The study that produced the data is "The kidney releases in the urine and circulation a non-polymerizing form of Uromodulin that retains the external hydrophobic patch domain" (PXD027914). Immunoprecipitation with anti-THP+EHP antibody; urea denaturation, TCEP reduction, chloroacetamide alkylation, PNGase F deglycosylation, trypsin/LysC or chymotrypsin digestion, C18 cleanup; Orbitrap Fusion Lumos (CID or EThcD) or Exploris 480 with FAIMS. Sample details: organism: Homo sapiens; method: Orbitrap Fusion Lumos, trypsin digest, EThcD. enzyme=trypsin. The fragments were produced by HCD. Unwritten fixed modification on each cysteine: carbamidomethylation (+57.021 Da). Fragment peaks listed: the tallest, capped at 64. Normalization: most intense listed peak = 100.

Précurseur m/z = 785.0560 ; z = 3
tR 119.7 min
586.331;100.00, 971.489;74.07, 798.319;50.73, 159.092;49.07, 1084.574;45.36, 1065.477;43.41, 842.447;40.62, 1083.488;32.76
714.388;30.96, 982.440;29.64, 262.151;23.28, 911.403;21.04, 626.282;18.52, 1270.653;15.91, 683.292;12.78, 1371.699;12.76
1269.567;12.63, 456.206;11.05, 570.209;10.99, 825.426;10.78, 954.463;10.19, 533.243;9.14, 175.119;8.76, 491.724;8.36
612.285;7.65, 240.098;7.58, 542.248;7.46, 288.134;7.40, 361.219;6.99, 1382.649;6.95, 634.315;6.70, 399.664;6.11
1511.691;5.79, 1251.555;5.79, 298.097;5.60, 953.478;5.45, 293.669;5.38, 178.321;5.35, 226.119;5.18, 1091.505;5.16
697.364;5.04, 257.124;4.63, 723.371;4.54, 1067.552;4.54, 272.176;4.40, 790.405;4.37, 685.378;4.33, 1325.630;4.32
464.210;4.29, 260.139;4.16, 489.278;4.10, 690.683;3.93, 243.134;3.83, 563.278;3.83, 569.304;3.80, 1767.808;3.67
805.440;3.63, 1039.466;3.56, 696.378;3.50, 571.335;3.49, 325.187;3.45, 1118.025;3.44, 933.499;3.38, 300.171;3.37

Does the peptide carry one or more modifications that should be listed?
No modifications to list.

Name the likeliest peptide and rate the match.
1. HCSNALDLATWLEQQPQVSR (probable)

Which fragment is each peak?
159.092 → immonium W
175.119 → y1
226.119 → internal QP
243.134 → internal LE
257.124 → internal QQ
260.139 → internal TW-CO
262.151 → y2
272.176 → internal WL-CO
288.134 → internal TW
293.669 → y5^2
298.097 → b2
300.171 → internal WL
325.187 → internal PQV
361.219 → y3
399.664 → b7^2
456.206 → b8^2
489.278 → y4
491.724 → b9^2
533.243 → b10-H2O^2
542.248 → b10^2
569.304 → y5-NH3
570.209 → b5
586.331 → y5
626.282 → b11-H2O^2
683.292 → b6
696.378 → y6-H2O
697.364 → y6-NH3
714.388 → y6
798.319 → b7
825.426 → y7-NH3
842.447 → y7
911.403 → b8
953.478 → y8-H2O
954.463 → y8-NH3
971.489 → y8
982.440 → b9
1065.477 → b10-H2O
1067.552 → y9-NH3
1083.488 → b10
1084.574 → y9
1251.555 → b11-H2O
1269.567 → b11
1270.653 → y10
1371.699 → y11
1382.649 → b12
1511.691 → b13
1767.808 → b15

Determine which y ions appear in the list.
y1, y2, y3, y4, y5, y6, y7, y8, y9, y10 and y11.

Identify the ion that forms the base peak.
m/z 586.331 represents y5, namely the last 5 residues (PQVSR), charge 1+.

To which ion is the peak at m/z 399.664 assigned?
The peak at m/z 399.664 comes from b7^2, that is, the first 7 residues (HCSNALD), charge 2+.